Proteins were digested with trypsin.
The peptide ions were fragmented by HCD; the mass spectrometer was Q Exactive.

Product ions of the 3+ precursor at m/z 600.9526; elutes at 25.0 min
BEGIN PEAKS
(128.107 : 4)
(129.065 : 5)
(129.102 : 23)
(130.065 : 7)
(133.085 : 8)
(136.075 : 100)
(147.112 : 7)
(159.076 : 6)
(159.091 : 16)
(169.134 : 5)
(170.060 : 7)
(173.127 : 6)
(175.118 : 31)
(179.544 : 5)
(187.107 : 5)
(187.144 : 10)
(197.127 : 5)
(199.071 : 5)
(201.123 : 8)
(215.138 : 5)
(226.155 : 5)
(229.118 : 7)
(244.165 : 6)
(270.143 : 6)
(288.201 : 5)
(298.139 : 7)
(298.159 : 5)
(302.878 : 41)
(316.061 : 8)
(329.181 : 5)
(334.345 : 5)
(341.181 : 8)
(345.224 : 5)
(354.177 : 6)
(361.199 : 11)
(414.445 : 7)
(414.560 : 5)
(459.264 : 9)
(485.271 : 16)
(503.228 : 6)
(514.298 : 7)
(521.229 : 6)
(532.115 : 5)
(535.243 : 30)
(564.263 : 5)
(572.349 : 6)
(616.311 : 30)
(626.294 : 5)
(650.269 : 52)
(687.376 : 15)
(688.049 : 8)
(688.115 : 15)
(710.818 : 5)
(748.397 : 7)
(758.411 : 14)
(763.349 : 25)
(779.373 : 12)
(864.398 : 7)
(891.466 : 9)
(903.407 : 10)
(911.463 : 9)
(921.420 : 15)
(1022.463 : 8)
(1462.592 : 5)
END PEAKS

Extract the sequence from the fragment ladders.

Precursor m/z 600.9526, charge 3+, neutral mass 1799.836 Da.

Reading the y ions from the C-terminus, with water plus a proton (19.018) as the start:
y1 175.118: +156.100 = R
y2 361.199: +186.081 = W
y(n) 535.243: +174.044 = an unassigned stretch
y(n) 650.269: +115.026 = D
y(n) 763.349: +113.080 = L/I
y(n) 864.398: +101.049 = T
y(n) 921.420: +57.022 = G
y(n) 1022.463: +101.043 = T
From the final y ion to the whole peptide (MH+): 778.38 = an unassigned stretch

b-ion series, N-terminus onward, starting at 1.007 (a proton):
b(n) 485.271: +484.264 = an unassigned stretch
b(n) 616.311: +131.040 = M
b(n) 779.373: +163.062 = Y

The steps fix <484.264>MYTGTLD<174.044>WR, where a mass stands for residues that they leave open. I and L are not distinguished.

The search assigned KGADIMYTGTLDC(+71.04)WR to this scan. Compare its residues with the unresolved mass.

484.264: KGADI, 484.265 by calculation
174.044: C(+71.04), 174.046 by calculation
The peptide's calculated mass is 1799.833 Da.

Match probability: 90%
Matched peaks:
136.08 imm. Y
650.27 y4
175.12 y1
616.31 b6
535.24 y3
763.35 y5
485.27 b5
159.09 imm. W
921.42 y7
779.37 b7
361.20 y2
903.41 y7-18
187.14 internal TL-28
201.12 internal DI-28
1022.46 y8
229.12 internal DI
864.40 y6
159.08 internal TG
354.18 b4-18
503.23 y8-17(2+)
215.14 internal TL
129.07 internal GA
197.13 internal TL-18